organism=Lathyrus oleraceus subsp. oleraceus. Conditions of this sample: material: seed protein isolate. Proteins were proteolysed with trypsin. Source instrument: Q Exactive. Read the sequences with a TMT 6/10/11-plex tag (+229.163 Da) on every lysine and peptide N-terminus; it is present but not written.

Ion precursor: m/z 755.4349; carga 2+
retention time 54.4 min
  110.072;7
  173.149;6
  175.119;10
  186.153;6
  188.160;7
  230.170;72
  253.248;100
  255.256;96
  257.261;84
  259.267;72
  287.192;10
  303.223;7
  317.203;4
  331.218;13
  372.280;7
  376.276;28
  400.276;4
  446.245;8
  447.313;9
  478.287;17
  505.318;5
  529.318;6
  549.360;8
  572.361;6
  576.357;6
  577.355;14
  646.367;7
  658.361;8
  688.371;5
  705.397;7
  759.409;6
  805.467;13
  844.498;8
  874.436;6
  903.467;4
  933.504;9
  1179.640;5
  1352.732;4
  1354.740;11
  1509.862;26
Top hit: TFVLDEAEK
Match confidence: high, 99%
Share of listed intensity explained: 32%
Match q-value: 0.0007
From protein: Protein disulfide-isomerase 5-1 (KIW84_057671, A0A9D4X2U9)
Residues: 141-149
Taxon: Pisum sativum
Fragment ions: 230.170 intact tag, 303.223 a1, 331.218 b1, 376.276 y1, 478.287 b2, 505.318 y2, 549.360 a3, 576.357 y3, 577.355 b3, 688.371 y4-NH3, 705.397 y4, 805.467 b5, 933.504 y6, 1179.640 y8, 1509.862 precursor